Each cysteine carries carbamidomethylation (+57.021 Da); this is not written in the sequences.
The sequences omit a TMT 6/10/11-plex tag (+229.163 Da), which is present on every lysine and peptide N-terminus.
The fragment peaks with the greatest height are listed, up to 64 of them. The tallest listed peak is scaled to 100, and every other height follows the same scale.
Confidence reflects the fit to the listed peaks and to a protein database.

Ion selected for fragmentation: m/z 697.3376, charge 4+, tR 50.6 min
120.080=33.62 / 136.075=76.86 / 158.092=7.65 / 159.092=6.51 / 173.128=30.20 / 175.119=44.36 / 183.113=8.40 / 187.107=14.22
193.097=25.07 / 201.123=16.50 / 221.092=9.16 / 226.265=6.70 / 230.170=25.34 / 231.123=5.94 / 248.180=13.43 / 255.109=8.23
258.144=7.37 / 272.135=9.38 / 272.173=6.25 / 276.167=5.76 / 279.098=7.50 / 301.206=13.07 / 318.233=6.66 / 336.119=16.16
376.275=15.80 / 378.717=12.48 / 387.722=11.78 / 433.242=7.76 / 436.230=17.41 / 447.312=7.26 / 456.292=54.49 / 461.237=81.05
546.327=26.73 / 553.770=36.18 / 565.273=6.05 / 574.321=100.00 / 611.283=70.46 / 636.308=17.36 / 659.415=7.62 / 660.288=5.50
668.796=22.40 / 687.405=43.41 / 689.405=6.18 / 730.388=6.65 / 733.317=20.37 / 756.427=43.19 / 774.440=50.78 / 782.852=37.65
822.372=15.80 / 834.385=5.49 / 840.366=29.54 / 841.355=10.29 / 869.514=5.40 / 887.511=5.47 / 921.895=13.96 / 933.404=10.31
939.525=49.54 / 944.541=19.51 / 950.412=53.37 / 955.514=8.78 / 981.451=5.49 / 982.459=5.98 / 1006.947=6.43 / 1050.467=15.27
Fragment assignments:
175.12 y1 +R
436.23 y3 +FN
565.27 y4 +E
636.31 y5 +A
822.37 y7 +GE
553.77 y9²⁺ +RQ
611.28 y10²⁺ +D
668.80 y11²⁺ +N[Deamidated]
733.32 y12²⁺ +E
782.85 y13²⁺ +V
840.37 y14²⁺ +D
921.90 y15²⁺ +Y
950.41 y16²⁺ +G
1006.95 y17²⁺ +L
1050.47 y18²⁺ +S
301.21 b1 +A
461.24 b2 +C
574.32 b3 +L
687.41 b4 +I
774.44 b5 +S
944.54 b7 +LG
158.09 y1-NH3
272.14 y2-NH3
933.40 y8-NH3
660.29 y11-NH3²⁺
756.43 b5-H2O
869.51 b6-H2O
433.24 a2
546.33 a3
659.42 a4
173.13 internal IS-CO
183.11 internal IS-H2O
193.10 internal GY-CO
201.12 internal IS
221.09 internal GY
258.14 internal SLG
279.10 internal YD
336.12 internal GYD
120.08 Imm-F
136.08 Imm-Y
230.17 tag ion
Possible peptides:
  ACLISLGYDVEN[Deamidated]DRQGEAEFNR (confident)
Formula: C115[13C]4H185N32[15N]O42S
Calculated mass: 2785.3180 Da
Precursor mass error: +1.2 ppm
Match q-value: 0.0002
Taxon: Homo sapiens
Neutral mass: 2785.321 Da
Residues the ladder does not order: R14-Q15, G16-E17, F20-N21

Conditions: Sample from Homo sapiens. Experimental condition: strain: SaOS-2; material: osteosarcoma cells; tmt mix: MST4 overexpression and empty vector control, three replicates each. Proteins were digested with trypsin. The peptide ions were fragmented by HCD; the mass spectrometer was Orbitrap Fusion.